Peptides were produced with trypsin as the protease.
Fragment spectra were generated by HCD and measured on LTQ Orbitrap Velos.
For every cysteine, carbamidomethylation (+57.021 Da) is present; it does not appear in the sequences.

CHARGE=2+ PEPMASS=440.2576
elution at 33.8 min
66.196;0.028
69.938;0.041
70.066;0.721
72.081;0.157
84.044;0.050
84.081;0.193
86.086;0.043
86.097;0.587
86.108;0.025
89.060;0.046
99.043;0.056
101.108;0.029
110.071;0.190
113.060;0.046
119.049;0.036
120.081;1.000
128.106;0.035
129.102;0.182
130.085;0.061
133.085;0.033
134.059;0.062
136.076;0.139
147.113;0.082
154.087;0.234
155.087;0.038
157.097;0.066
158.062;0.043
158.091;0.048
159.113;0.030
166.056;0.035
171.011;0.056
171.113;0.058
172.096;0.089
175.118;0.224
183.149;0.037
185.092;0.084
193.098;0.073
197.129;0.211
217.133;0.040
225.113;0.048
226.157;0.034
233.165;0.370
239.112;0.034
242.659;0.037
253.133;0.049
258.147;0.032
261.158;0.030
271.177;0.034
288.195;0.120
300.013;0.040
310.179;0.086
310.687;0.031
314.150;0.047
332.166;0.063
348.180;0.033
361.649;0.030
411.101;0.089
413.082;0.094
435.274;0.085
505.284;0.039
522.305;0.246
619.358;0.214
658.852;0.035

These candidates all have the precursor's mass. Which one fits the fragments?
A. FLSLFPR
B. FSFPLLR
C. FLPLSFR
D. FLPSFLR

D (FLPSFLR). b and y ions matched in the spectrum: 5 for A, 2 for B, 5 for C and 7 for D.

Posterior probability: 0.99
Fragment matches: 70.066 imm(P), 86.097 imm(L/I), 120.081 imm(F), 157.097 PS-28 internal, 158.091 y1-17, 175.118 y1, 185.092 PS internal, 233.165 a2, 253.133 y4-17(2+), 261.158 b2, 271.177 y2-17, 288.195 y2, 310.179 y5(2+), 435.274 y3, 505.284 y4-17, 522.305 y4, 619.358 y5